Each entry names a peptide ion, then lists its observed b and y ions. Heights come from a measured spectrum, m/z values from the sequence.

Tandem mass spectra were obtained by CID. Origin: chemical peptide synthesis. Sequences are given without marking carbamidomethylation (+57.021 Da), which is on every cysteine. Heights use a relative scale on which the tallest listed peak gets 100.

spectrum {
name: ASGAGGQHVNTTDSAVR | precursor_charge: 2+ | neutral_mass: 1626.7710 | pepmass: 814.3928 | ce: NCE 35
Mass	Abund (%)	annotation
287.135	2	b4
333.651	1	b8++
344.156	2	b5
345.224	2	y3
383.186	2	b9++
401.178	2	b6
432.257	59	y4
440.207	1	b10++
529.237	5	b7
547.283	9	y5
550.278	11	y10++
614.307	1	y11++
642.284	11	b14++
648.331	22	y6
666.295	26	b8
671.329	30	y13++
706.847	16	y14++
727.337	4	b16++
735.358	54	y15++
749.379	17	y7
765.364	70	b9
778.874	21	y16++
863.422	100	y8
879.407	13	b10
962.490	63	y9
980.454	9	b11
1081.502	4	b12
1099.549	76	y10
1196.529	51	b13
1227.608	4	y11
1284.629	4	y12
1341.651	7	y13
1354.598	3	b15
1453.667	13	b16
}

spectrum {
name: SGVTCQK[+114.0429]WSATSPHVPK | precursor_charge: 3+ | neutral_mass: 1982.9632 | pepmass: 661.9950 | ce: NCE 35
Mass	Abund (%)	annotation
240.650	1	y4++
244.129	24	b3
289.176	2	y5++
332.692	3	y6++
343.234	9	y3
345.177	8	b4
383.216	4	y7++
418.735	3	y8++
438.206	5	b7++
462.251	7	y9++
480.293	3	y4
505.208	6	b5
531.245	11	b8++
555.291	7	y10++
574.761	15	b9++
577.346	25	y5
610.280	12	b10++
633.266	20	b6
676.359	8	y11++
704.320	2	b12++
740.389	12	y12++
752.846	3	b13++
765.425	29	y7
820.404	30	y13++
821.376	17	b14++
836.462	20	y8
870.928	100	y14++
875.404	15	b7
919.436	7	b16++
920.462	5	y15++
923.495	25	y9
948.973	3	y16++
1061.483	3	b8
1109.574	5	y10
1148.515	2	b9
1219.552	2	b10
1320.600	2	b11
}

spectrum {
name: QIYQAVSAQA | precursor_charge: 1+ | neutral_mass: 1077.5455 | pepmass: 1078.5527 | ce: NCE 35
Mass	Abund (%)	annotation
405.213	3	b3
533.272	4	b4
546.288	3	y6
604.309	10	b5
674.347	5	y7
703.377	47	b6
790.409	17	b7
837.410	10	y8
861.446	65	b8
989.505	100	b9
}

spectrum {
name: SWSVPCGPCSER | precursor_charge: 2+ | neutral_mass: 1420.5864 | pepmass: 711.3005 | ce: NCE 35
Mass	Abund (%)	annotation
274.119	10	b2
361.151	3	b3
460.219	4	b4
481.695	16	y8++
531.229	5	y9++
574.745	4	y10++
648.277	2	y5
705.298	2	y6
865.329	2	y7
962.382	100	y8
1061.450	3	y9
1148.482	7	y10
}

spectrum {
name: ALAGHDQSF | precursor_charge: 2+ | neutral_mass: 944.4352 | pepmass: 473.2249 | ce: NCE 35
Mass	Abund (%)	annotation
166.086	43	y1
185.128	32	b2
253.118	34	y2
256.166	6	b3
381.177	34	y3
390.685	22	b8++
437.706	11	y8++
450.246	21	b5
496.204	2	y4
565.273	11	b6
633.263	2	y5
690.284	16	y6
693.331	50	b7
761.321	100	y7
780.363	85	b8
}

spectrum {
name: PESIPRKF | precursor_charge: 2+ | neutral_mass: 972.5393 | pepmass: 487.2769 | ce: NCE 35
Mass	Abund (%)	annotation
166.086	6	y1
227.103	40	b2
294.181	4	y2
314.135	17	b3
330.713	1	y5++
340.690	2	b6++
374.229	6	y6++
404.737	36	b7++
427.219	12	b4
438.751	13	y7++
450.282	3	y3
547.335	82	y4
660.419	12	y5
680.373	4	b6
747.451	100	y6
808.468	6	b7
876.494	13	y7
}

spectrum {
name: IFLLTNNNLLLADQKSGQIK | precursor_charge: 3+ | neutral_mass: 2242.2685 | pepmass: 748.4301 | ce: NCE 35
Mass	Abund (%)	annotation
261.160	14	b2
374.244	11	b3
445.277	2	y4
452.248	2	y8++
487.328	3	b4
532.309	3	y5
544.309	2	y10++
588.376	2	b5
657.393	3	y12++
702.419	1	b6
714.414	2	y13++
771.436	2	y14++
828.457	17	y15++
878.981	34	y16++
903.489	1	y8
935.523	32	y17++
992.547	100	b18++
1049.089	1	b19++
1065.599	8	y19++
}

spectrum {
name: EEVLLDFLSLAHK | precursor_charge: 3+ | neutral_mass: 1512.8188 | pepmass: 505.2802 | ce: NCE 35
Mass	Abund (%)	annotation
408.242	3	y7++
465.756	53	y8++
522.298	100	y9++
578.840	97	y10++
628.374	37	y11++
}

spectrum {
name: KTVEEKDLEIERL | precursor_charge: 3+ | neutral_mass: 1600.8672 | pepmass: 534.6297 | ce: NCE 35
Mass	Abund (%)	annotation
230.150	1	b2
288.203	4	y2
358.203	2	b6++
386.732	2	y6++
415.716	4	b7++
417.246	12	y3
458.261	5	b4
472.258	5	b8++
508.293	5	y8++
530.330	8	y4
572.814	10	y9++
587.304	3	b5
593.322	2	b10++
637.335	5	y10++
659.372	16	y5
686.870	36	y11++
715.398	5	b6
735.894	3	b12++
737.393	100	y12++
772.456	7	y6
887.483	6	y7
}

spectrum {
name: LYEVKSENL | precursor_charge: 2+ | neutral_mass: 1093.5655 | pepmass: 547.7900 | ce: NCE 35
Mass	Abund (%)	annotation
246.145	4	y2
277.155	38	b2
406.197	17	b3
462.219	4	y4
482.243	9	b8++
491.248	5	y8++
505.266	15	b4
590.314	23	y5
633.361	3	b5
689.383	31	y6
818.425	100	y7
849.435	7	b7
963.478	5	b8
981.489	5	y8
}